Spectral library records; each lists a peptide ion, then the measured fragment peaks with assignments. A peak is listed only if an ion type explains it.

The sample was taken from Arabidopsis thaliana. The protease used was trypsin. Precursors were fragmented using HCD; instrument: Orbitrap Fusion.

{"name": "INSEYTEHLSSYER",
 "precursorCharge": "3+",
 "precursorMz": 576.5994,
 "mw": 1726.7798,
 "peak_mz": [110.071, 136.075, 175.119, 228.135, 446.221, 641.290, 642.799, 707.315, 750.833, 754.374, 799.339, 807.862, 891.435, 1020.480, 1121.528],
 "height": [266, 232, 319, 290, 428, 999, 554, 223, 758, 698, 450, 425, 919, 462, 481],
 "label": ["H immonium", "Y immonium", "y_1", "b_2", "y_7²⁺", "y_5", "y_10²⁺", "y_11²⁺", "y_12²⁺", "y_6", "y_13-NH3²⁺", "y_13²⁺", "y_7", "y_8", "y_9"]}
How sure: 0.99

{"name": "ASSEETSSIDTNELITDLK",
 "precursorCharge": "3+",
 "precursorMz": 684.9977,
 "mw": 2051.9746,
 "peak_mz": [129.102, 130.086, 131.081, 147.113, 159.076, 171.076, 173.128, 189.087, 199.071, 201.123, 216.098, 217.082, 228.098, 244.093, 260.197, 312.156, 330.166, 346.125, 375.224, 443.250, 460.169, 476.271, 587.232, 589.355, 605.245, 702.438, 761.293, 831.481, 945.521, 946.525, 1046.568, 1143.583, 1144.579, 1161.594],
 "height": [168, 116, 166, 305, 216, 123, 199, 278, 236, 114, 198, 418, 186, 164, 849, 121, 226, 180, 335, 148, 146, 999, 134, 992, 127, 664, 158, 284, 277, 325, 148, 119, 296, 269],
 "label": ["y_1-H2O", "y_1-NH3", "a_2", "y_1", "b_2", "int TS-H2O", "int SI-CO", "int TS", "int SE-H2O", "int SI", "int TN", "int SE", "b_3-H2O", "int NE", "y_2", "int IDT-H2O", "int IDT", "int SEE", "y_3", "int LITD", "int DTNE", "y_4", "b_6-H2O", "y_5", "b_6", "y_6", "b_8-H2O", "y_7", "y_8", "y_8 13C", "y_9", "y_10-H2O", "y_10-NH3", "y_10"]}
How sure: 0.99